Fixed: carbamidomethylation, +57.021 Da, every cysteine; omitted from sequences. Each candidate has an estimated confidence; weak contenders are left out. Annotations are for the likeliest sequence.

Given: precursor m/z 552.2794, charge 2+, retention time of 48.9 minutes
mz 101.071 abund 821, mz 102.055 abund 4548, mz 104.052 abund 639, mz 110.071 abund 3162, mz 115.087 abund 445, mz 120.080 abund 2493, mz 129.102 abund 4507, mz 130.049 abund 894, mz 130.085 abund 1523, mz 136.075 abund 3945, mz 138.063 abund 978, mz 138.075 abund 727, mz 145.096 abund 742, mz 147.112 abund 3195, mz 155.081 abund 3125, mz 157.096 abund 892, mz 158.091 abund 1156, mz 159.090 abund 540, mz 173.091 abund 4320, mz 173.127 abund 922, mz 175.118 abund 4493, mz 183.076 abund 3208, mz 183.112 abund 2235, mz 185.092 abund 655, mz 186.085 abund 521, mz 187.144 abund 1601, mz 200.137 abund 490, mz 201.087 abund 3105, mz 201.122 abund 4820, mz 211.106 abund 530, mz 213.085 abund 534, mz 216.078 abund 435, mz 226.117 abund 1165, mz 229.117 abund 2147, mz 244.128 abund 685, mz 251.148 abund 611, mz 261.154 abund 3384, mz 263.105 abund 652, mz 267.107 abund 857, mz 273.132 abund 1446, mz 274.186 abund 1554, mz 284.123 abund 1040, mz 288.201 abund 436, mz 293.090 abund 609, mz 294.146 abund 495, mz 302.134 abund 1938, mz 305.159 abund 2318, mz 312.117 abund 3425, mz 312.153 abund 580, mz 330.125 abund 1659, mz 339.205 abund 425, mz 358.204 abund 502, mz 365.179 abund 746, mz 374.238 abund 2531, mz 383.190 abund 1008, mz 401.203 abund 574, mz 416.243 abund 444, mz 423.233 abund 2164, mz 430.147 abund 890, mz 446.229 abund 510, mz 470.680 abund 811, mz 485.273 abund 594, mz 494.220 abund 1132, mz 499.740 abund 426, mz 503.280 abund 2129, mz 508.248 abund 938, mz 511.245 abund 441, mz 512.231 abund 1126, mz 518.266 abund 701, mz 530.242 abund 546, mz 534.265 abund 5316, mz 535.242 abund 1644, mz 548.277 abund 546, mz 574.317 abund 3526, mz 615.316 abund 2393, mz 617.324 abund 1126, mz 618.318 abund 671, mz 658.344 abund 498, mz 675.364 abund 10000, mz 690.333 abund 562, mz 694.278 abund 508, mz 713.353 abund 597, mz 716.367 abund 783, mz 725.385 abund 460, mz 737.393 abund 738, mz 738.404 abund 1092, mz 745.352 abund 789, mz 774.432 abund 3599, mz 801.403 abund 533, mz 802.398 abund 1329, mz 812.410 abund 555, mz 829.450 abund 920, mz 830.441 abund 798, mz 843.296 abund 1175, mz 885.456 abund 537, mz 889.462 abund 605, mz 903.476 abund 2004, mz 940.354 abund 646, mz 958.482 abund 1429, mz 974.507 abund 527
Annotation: 147.112 [y1 +K], 261.154 [y2 +N], 374.238 [y3 +L], 503.280 [y4 +E], 574.317 [y5 +A], 675.364 [y6 +T], 774.432 [y7 +V], 903.476 [y8 +E], 974.507 [y9 +A], 201.087 [b2 +EA], 330.125 [b3 +E], 530.242 [b5 +VT], 129.102 [y1-H2O], 130.085 [y1-NH3], 244.128 [y2-NH3], 485.273 [y4-H2O], 658.344 [y6-NH3], 885.456 [y8-H2O], 183.076 [b2-H2O], 312.117 [b3-H2O], 512.231 [b5-H2O], 102.055 [a1], 173.091 [a2], 302.134 [a3], 401.203 [internal-AEVT]
Best hit: EAEVTAELNK
How sure: 0.99
Molecular formula: C46H78N12O19; Monoisotopic mass: 1102.5506 Da; Error: -5.8 ppm; Neutral mass: 1102.544 Da; Residues the ladder does not order: none

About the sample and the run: The digest was prepared with trypsin. Spectra were acquired by HCD fragmentation.